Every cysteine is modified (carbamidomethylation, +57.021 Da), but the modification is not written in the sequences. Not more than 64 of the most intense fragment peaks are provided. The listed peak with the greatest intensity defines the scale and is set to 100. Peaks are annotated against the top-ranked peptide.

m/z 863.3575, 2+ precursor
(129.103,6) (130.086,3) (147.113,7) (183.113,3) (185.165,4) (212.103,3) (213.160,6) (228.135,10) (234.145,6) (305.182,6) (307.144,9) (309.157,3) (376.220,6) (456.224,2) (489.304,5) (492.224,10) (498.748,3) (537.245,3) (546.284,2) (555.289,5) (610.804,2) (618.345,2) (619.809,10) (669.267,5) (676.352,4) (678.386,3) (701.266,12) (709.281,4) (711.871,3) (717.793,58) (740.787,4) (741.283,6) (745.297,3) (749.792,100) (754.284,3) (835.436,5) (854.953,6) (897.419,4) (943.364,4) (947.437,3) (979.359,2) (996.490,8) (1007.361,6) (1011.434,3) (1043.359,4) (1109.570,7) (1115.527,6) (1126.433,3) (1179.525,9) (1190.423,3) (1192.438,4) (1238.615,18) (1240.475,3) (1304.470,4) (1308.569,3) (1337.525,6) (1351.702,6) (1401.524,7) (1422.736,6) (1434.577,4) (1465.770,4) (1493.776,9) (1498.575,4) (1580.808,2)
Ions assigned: 147.113 [y1 +K]; 307.144 [y2 +C]; 492.224 [y4 +GQ]; 754.284 [y6 +M[+15.9949]D]; 1043.359 [y8 +CE]; 1190.423 [y9 +F]; 1304.470 [y10 +N]; 1401.524 [y11 +P]; 701.266 [y11^2]; 1498.575 [y12 +P]; 749.792 [y12^2]; 228.135 [b2 +LN]; 129.103 [y1-H2O]; 130.086 [y1-NH3]; 979.359 [y8-CH4SO]; 1126.433 [y9-CH4SO]; 1240.475 [y10-CH4SO]; 1337.525 [y11-CH4SO]; 669.267 [y11-CH4SO^2]; 1434.577 [y12-CH4SO]; 717.793 [y12-CH4SO^2]; 740.787 [y12-H2O^2]; 741.283 [y12-NH3^2]; 309.157 [int NPP]; 456.224 [int PPNF]; 745.297 [int PPNFCE]
Best hit: LNPPNFCEM[+15.9949]DGQCK - 0.99
Molecular formula: C70H108N20O25S3
Calculated mass: 1724.6957 Da
Error: +2.8 ppm
Share of listed intensity explained: 59%
Bond coverage: 9 of 13
Protein: Antileukoproteinase (SLPI, P03973)
Measured neutral mass: 1724.700 Da
Residues whose order the peaks leave open: L1-N2, C7-E8, M9-D10, G11-Q12

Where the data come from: Sample origin: Homo sapiens. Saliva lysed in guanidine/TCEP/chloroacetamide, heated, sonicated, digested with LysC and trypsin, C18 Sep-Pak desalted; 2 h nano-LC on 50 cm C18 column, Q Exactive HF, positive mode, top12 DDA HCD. The sample: material: stimulated saliva; extract: LysC and trypsin digest; method: nano-LC C18 reversed phase, Q Exactive HF, top12 DDA HCD. The fragments were produced by HCD.